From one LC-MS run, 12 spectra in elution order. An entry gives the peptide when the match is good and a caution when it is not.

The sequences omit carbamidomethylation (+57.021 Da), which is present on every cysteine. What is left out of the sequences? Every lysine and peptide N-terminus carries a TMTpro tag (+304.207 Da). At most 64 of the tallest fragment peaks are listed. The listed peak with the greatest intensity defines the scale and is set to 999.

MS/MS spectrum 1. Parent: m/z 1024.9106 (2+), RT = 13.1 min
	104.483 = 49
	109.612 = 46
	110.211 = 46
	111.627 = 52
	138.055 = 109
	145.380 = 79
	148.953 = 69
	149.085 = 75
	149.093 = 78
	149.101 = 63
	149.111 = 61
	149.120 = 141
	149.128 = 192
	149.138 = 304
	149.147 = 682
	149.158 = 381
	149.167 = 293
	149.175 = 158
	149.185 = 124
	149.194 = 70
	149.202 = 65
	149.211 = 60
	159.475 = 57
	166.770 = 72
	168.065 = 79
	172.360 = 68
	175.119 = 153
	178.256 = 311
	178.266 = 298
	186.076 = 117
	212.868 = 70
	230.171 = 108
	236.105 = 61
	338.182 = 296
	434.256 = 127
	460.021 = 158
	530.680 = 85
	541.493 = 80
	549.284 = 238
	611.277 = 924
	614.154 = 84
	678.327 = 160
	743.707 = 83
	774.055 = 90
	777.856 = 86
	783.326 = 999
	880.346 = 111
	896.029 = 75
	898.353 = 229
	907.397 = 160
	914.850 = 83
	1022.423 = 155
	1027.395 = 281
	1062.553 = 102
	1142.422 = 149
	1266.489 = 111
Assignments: 783.326 -> y7, 611.277 -> y5, 338.182 -> y2, 1027.395 -> y9, 549.284 -> b2, 898.353 -> y8, 907.397 -> b5, 678.327 -> b3, 1022.423 -> b6, 175.119 -> y1, 1142.422 -> y10, 434.256 -> b1, 1266.489 -> b8, 880.346 -> y8-18
Top candidate: EDENDDEDGDSGEYR (confidence 0.99)
Protein: Histidine-rich calcium-binding protein (Hrc, Q9WVE4); Neutral mass: 2047.807 Da

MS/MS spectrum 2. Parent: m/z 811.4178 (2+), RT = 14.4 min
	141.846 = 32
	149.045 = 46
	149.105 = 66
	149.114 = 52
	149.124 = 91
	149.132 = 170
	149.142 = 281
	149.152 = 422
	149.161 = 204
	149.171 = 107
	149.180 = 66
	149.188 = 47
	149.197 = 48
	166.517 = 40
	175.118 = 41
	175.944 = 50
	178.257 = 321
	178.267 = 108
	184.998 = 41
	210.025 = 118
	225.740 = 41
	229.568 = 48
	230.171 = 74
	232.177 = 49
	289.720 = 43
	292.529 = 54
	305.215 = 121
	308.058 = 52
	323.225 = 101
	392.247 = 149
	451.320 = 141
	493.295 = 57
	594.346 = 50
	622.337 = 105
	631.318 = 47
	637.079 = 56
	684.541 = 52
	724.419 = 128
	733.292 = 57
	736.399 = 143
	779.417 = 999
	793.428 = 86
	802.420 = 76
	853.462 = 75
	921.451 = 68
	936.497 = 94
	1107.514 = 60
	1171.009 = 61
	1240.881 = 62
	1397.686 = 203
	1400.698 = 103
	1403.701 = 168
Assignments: 779.417 -> precursor-64(2+), 392.247 -> b1, 451.320 -> y1, 724.419 -> y4, 305.215 -> cleaved tag, 622.337 -> b3, 936.497 -> y6-64, 853.462 -> y5, 921.451 -> b6-64, 1107.514 -> b8-64, 493.295 -> b2, 594.346 -> a3
Top candidate: STEM[+15.9949]ESGEK (confidence 0.90)
Protein: Titin (Ttn, A2ASS6); Neutral mass: 1620.821 Da

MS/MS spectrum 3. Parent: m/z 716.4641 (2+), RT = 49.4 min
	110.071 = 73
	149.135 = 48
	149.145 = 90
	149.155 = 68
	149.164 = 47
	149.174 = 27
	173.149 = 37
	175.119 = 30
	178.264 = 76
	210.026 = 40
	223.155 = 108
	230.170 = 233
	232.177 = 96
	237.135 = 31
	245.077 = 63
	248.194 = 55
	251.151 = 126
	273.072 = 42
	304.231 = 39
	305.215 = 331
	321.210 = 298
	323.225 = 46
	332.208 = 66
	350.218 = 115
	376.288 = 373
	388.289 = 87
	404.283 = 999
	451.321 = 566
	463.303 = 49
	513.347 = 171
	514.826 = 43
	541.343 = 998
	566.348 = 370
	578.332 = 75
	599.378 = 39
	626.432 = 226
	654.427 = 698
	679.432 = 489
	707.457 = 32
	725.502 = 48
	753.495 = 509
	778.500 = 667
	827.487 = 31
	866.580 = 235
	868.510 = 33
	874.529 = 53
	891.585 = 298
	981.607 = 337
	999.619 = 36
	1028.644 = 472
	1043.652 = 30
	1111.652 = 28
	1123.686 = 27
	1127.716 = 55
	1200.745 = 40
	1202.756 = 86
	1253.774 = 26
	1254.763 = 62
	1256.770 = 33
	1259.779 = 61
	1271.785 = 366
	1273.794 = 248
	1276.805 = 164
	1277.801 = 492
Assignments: 404.283 -> b1, 541.343 -> b2, 654.427 -> b3, 778.500 -> y4, 451.321 -> y1, 753.495 -> b4, 679.432 -> y3, 1028.644 -> y6, 376.288 -> a1, 566.348 -> y2, 981.607 -> b6, 305.215 -> cleaved tag, 891.585 -> y5, 866.580 -> b5, 626.432 -> a3, 513.347 -> a2, 251.151 -> HI internal, 350.218 -> HIV internal, 223.155 -> HI-28 internal, 110.071 -> Imm-H, 463.303 -> HIVI internal, 725.502 -> a4, 514.826 -> y6(2+), 707.457 -> precursor-18(2+)
Top candidate: VHIVIDK (confidence 0.99)
Protein: Titin (Ttn, A2ASS6); Neutral mass: 1430.914 Da

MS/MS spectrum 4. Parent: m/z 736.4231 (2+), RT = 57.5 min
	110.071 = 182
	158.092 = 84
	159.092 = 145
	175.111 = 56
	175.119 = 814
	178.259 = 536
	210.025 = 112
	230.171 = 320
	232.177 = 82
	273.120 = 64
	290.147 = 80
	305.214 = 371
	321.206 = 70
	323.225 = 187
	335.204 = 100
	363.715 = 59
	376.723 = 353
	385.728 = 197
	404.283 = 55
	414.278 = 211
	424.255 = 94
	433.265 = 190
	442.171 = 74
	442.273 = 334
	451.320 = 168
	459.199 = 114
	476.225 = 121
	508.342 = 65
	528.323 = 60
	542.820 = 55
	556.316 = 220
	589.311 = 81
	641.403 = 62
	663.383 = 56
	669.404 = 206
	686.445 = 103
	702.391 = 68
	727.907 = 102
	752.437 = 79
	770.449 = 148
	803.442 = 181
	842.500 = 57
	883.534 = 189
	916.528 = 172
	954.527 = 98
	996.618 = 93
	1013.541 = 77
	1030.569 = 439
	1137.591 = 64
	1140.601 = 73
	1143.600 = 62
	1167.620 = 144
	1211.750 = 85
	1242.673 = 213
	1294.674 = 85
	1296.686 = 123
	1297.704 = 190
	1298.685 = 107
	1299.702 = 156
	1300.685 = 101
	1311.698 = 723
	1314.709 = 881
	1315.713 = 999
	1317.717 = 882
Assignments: 175.119 -> y1, 1030.569 -> y8, 305.214 -> cleaved tag, 376.723 -> b4-18(2+), 442.273 -> b1, 556.316 -> b2, 414.278 -> a1, 669.404 -> b3, 385.728 -> b4(2+), 433.265 -> b5-18(2+), 883.534 -> b5, 110.071 -> Imm-H, 803.442 -> y6, 916.528 -> y7, 770.449 -> b4, 159.092 -> Imm-W, 476.225 -> y3, 459.199 -> y3-17, 727.907 -> precursor-17(2+), 996.618 -> b6, 158.092 -> y1-17, 589.311 -> y4, 290.147 -> y2, 752.437 -> b4-18, 1013.541 -> y8-17, 702.391 -> y5, 273.120 -> y2-17, 641.403 -> a3, 528.323 -> a2
Top candidate: HNITLLWDR (confidence 0.99)
Protein: Mitochondrial disaggregase (Clpb, Q60649); Neutral mass: 1470.832 Da

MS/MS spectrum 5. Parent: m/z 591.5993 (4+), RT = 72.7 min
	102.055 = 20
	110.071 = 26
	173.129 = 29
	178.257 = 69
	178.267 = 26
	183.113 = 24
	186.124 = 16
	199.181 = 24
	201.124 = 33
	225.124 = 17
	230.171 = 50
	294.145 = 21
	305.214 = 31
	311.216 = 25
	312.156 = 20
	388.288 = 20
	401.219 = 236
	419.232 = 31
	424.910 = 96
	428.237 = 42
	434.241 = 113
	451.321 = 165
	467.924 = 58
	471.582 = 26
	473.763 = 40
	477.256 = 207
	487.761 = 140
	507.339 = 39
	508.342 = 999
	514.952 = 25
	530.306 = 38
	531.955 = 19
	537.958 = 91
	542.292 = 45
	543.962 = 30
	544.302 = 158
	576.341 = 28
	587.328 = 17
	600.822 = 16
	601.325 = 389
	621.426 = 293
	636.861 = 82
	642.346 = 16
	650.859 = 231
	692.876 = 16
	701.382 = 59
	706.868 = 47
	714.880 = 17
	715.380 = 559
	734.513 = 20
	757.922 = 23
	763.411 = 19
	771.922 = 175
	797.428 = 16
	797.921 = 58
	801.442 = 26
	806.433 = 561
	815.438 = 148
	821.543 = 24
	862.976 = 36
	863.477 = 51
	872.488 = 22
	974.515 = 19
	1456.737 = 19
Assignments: 508.342 -> y2, 806.433 -> b11-18(2+), 715.380 -> b9(2+), 601.325 -> b7(2+), 621.426 -> y3, 401.219 -> b7(3+), 650.859 -> b8(2+), 477.256 -> b9(3+), 771.922 -> b10(2+), 451.321 -> y1, 544.302 -> b6(2+), 815.438 -> b11(2+), 487.761 -> b5(2+), 434.241 -> b8(3+), 863.477 -> b12-18(2+) iso1, 706.868 -> b9-17(2+), 862.976 -> b12-18(2+), 201.124 -> LS internal, 305.214 -> cleaved tag, 419.232 -> b4(2+), 543.962 -> b11(3+), 173.129 -> LS-28 internal, 576.341 -> b2, 110.071 -> Imm-H, 514.952 -> b10(3+), 311.216 -> y3(2+), 183.113 -> LS-18 internal, 821.543 -> y5, 734.513 -> y4, 102.055 -> Imm-E, 974.515 -> b5, 763.411 -> b10-17(2+), 642.346 -> b8-17(2+)
Top candidate: RDFNHINVELSLLGK (confidence 0.99)
Neutral mass: 2362.368 Da

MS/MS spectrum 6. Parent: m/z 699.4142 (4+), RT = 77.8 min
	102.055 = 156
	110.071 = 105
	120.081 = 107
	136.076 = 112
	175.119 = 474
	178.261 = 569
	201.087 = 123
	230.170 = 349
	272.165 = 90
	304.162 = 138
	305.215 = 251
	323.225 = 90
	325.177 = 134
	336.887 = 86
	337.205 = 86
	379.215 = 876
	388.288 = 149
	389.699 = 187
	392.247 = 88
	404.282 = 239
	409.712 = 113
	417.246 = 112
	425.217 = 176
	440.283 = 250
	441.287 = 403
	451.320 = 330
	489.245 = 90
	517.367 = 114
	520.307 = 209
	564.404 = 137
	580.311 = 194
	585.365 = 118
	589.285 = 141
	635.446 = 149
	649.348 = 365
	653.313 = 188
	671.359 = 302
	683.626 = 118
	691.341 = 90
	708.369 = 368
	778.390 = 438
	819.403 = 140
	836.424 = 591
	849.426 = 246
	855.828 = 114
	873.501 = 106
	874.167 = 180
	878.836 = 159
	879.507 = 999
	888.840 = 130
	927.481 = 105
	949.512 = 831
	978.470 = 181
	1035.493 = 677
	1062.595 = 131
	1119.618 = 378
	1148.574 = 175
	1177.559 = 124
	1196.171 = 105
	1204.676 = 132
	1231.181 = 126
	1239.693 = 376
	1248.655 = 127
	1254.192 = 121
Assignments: 175.119 -> y1, 305.215 -> cleaved tag, 404.282 -> b1, 874.167 -> b15(3+), 102.055 -> Imm-E, 517.367 -> b2, 120.081 -> Imm-F, 1196.171 -> y15(2+)
Top candidate: VITEEEKNFKAFASLR (confidence 0.60)
Neutral mass: 2793.628 Da

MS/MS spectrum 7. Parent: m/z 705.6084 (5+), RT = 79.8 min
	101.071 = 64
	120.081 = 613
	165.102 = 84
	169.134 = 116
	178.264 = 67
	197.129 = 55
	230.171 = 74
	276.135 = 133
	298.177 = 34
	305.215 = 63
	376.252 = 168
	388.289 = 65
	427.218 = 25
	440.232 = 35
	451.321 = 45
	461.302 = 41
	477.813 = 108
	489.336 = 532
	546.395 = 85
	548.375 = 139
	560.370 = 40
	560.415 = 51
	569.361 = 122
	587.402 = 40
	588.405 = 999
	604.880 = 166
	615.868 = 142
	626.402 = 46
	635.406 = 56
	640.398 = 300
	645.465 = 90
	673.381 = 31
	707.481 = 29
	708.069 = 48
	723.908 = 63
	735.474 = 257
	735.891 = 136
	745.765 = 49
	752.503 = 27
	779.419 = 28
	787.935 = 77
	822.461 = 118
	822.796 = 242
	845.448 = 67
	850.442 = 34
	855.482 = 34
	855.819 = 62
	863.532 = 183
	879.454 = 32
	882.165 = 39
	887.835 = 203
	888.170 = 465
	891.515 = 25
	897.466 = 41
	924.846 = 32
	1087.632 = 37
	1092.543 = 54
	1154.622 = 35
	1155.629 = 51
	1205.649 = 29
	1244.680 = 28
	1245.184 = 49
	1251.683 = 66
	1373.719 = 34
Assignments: 588.405 -> b3, 120.081 -> Imm-F, 489.336 -> b2, 888.170 -> y17(3+) iso1, 735.474 -> b4, 822.796 -> y15(3+) iso1, 887.835 -> y17(3+), 863.532 -> b5, 376.252 -> b1, 615.868 -> y7(2+), 548.375 -> y2, 276.135 -> FQ internal, 822.461 -> y15(3+), 169.134 -> PV-28 internal, 477.813 -> y5(2+), 546.395 -> LK internal, 787.935 -> y10(2+), 845.448 -> y11(2+), 101.071 -> Imm-Q, 723.908 -> y9(2+), 305.215 -> cleaved tag, 855.819 -> y16(3+) iso1, 197.129 -> PV internal, 560.415 -> a3, 745.765 -> y13(3+), 708.069 -> y12(3+), 451.321 -> y1, 855.482 -> y16(3+), 298.177 -> PVT internal, 673.381 -> y8(2+), 707.481 -> a4, 779.419 -> y10-17(2+), 427.218 -> PVTE internal
Top candidate: ALVFQPVTELKDQTDFEHRIPK (confidence 0.99)
Protein: ATP-dependent 6-phosphofructokinase, muscle type (Pfkm, P47857); Neutral mass: 3523.006 Da

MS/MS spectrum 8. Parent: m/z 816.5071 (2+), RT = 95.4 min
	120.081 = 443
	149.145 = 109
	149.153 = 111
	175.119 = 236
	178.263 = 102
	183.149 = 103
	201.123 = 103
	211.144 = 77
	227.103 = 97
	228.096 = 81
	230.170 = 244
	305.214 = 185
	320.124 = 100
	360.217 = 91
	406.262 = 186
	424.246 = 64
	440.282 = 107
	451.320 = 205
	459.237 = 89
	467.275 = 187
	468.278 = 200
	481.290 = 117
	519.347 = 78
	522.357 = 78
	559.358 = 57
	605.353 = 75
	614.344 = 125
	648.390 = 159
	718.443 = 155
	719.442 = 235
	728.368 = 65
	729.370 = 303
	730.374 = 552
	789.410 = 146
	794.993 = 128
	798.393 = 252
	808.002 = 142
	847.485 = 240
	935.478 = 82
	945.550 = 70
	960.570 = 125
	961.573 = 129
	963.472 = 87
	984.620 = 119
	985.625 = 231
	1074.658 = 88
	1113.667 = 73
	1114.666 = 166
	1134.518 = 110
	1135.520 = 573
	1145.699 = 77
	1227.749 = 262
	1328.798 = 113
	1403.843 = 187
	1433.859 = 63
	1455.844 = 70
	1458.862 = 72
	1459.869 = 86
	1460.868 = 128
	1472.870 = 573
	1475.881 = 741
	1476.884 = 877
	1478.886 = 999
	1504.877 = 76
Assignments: 847.485 -> b5, 175.119 -> y1, 406.262 -> b1, 305.214 -> cleaved tag, 648.390 -> b3, 961.573 -> b6 iso1, 960.570 -> b6, 984.620 -> y9, 519.347 -> b2, 1113.667 -> y10, 559.358 -> y5
Top candidate: TLEAQIIALTVR (confidence 0.90)
Protein: Small ribosomal subunit protein uS15m (Mrps15, Q9DC71); Neutral mass: 1631.000 Da

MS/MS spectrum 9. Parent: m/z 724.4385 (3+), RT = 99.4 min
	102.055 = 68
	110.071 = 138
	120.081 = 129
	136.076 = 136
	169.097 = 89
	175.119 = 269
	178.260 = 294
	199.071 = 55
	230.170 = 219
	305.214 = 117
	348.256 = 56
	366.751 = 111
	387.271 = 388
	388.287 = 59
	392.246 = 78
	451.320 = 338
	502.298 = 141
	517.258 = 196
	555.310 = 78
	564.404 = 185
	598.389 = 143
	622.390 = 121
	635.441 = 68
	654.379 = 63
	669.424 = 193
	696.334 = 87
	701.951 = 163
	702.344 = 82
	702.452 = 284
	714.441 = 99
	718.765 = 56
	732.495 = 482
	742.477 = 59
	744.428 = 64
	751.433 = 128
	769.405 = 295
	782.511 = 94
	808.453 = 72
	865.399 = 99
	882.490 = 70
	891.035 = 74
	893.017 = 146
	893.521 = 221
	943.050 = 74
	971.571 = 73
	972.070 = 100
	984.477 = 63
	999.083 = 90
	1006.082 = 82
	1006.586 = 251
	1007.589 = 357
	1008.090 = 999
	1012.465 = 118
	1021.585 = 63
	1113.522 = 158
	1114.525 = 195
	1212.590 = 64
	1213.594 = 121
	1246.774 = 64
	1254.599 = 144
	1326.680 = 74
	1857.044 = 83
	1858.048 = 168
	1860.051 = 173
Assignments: 387.271 -> y3, 769.405 -> b4, 175.119 -> y1, 893.521 -> b10(2+) iso1, 701.951 -> y9(2+), 893.017 -> b10(2+), 502.298 -> y4, 136.076 -> Imm-Y, 305.214 -> cleaved tag, 714.441 -> b7(2+), 392.246 -> b1, 555.310 -> b2, 882.490 -> b5, 102.055 -> Imm-E, 744.428 -> y6, 654.379 -> b3, 718.765 -> precursor-17(3+)
Top candidate: SYVDLLKLEDVLR (confidence 0.99)
Protein: N-alpha-acetyltransferase 15, NatA auxiliary subunit (Naa15, Q80UM3); Neutral mass: 2170.294 Da

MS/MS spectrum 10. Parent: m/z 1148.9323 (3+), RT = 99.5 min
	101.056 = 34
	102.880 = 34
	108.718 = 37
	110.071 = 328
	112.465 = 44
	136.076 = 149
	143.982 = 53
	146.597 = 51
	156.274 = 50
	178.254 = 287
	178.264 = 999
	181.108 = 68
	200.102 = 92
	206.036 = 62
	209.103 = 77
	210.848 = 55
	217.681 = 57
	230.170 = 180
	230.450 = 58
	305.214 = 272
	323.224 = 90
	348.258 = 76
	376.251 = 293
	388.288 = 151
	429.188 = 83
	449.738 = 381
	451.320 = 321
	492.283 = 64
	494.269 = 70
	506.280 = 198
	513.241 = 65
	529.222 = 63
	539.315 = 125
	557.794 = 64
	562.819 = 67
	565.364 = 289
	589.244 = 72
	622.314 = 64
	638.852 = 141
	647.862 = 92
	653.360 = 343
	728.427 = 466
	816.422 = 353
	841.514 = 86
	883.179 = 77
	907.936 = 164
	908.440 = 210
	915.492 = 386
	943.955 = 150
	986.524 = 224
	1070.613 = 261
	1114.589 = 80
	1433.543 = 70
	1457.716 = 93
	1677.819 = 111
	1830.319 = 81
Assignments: 728.427 -> y3, 915.492 -> b5, 816.422 -> b4, 653.360 -> b3, 110.071 -> Imm-H, 451.320 -> y1, 376.251 -> b1, 565.364 -> y2, 305.214 -> cleaved tag, 1070.613 -> y6, 986.524 -> b6, 908.440 -> b13(2+) iso1, 907.936 -> b13(2+), 136.076 -> Imm-Y, 539.315 -> b2, 1677.819 -> b12, 1457.716 -> b10, 200.102 -> AQ internal, 841.514 -> y4, 429.188 -> GYHA internal, 1114.589 -> b7, 209.103 -> HA internal, 348.258 -> a1, 181.108 -> HA-28 internal
Top candidate: AYNYVAQEVDGYHAFQTLTQIYNK (confidence 0.99)
Protein: UDP-glucose:glycoprotein glucosyltransferase 1 (Uggt1, Q6P5E4); Neutral mass: 3443.775 Da

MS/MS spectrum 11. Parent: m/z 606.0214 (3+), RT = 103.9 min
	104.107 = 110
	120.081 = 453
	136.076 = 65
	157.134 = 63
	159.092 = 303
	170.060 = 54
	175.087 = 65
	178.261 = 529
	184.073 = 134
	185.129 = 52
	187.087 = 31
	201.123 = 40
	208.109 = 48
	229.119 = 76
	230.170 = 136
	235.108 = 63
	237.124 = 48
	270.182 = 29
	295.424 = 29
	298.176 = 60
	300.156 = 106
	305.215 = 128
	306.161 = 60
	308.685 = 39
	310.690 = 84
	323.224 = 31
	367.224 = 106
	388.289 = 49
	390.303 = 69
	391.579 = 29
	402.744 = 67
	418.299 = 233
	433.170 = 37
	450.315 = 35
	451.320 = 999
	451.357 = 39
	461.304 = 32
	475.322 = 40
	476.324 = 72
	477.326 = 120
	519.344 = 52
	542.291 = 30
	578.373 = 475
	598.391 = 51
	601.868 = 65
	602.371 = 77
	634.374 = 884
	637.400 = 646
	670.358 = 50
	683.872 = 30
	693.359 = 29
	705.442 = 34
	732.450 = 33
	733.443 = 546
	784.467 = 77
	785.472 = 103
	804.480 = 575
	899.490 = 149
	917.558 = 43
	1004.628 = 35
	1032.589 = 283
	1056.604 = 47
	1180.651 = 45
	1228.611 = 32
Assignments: 451.320 -> y1, 634.374 -> b3, 637.400 -> y2, 804.480 -> b5, 733.443 -> b4, 120.081 -> Imm-F, 159.092 -> Imm-W, 1032.589 -> b7, 418.299 -> b1, 899.490 -> y4, 305.215 -> cleaved tag, 300.156 -> ALD internal, 310.690 -> y2-17(2+), 784.467 -> y3, 229.119 -> LD internal, 390.303 -> a1, 157.134 -> AL-28 internal, 519.344 -> b2, 185.129 -> AL internal, 917.558 -> b6, 201.123 -> LD-28 internal, 705.442 -> a4
Top candidate: ITDVALDFWK (confidence 0.99)
Protein: Torsin-1A (Tor1a, Q9ER39); Neutral mass: 1815.042 Da

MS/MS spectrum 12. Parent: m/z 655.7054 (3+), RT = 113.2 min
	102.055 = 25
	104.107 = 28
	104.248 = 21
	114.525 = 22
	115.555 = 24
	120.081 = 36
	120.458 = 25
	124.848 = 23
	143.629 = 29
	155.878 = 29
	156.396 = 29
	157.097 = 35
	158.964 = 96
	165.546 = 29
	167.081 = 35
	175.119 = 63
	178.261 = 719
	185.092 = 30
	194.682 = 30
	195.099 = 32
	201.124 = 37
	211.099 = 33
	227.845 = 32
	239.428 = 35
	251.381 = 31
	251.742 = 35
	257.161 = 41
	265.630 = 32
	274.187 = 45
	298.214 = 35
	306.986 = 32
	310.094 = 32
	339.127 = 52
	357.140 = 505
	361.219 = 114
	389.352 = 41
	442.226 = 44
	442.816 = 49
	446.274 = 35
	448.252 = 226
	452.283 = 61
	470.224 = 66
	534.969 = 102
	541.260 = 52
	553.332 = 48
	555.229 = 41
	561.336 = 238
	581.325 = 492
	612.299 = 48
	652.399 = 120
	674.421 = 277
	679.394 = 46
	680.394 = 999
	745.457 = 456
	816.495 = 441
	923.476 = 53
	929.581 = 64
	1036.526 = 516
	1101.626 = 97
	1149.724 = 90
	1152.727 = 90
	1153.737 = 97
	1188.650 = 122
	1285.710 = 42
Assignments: 680.394 -> b3, 1036.526 -> b7, 357.140 -> PSGD internal, 581.325 -> b2, 745.457 -> y7, 816.495 -> y8, 674.421 -> y6, 561.336 -> y5, 448.252 -> y4, 1188.650 -> y12, 652.399 -> a3, 361.219 -> y3, 1101.626 -> y11, 470.224 -> PSGDL internal, 929.581 -> y9, 175.119 -> y1, 452.283 -> b1, 541.260 -> PSGDLA internal, 553.332 -> a2, 274.187 -> y2, 1285.710 -> y13, 257.161 -> y2-17, 201.124 -> LS internal, 120.081 -> Imm-F, 157.097 -> PS-28 internal, 167.081 -> PS-18 internal, 298.214 -> ALL internal, 185.092 -> PS internal, 102.055 -> Imm-E
Top candidate: FEVPSGDLAALLSSVR (confidence 0.99)
Protein: Tyrosine 3-monooxygenase (Th, P24529); Neutral mass: 1964.094 Da

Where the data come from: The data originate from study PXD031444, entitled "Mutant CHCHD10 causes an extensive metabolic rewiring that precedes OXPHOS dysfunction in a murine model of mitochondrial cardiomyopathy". Sample: Mus musculus. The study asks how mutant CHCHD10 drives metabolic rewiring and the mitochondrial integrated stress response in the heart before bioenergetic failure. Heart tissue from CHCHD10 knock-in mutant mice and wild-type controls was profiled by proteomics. Conditions of this sample: material: heart. Protease for the digest: trypsin. The instrument was Orbitrap Fusion Lumos, and the fragmentation method was HCD.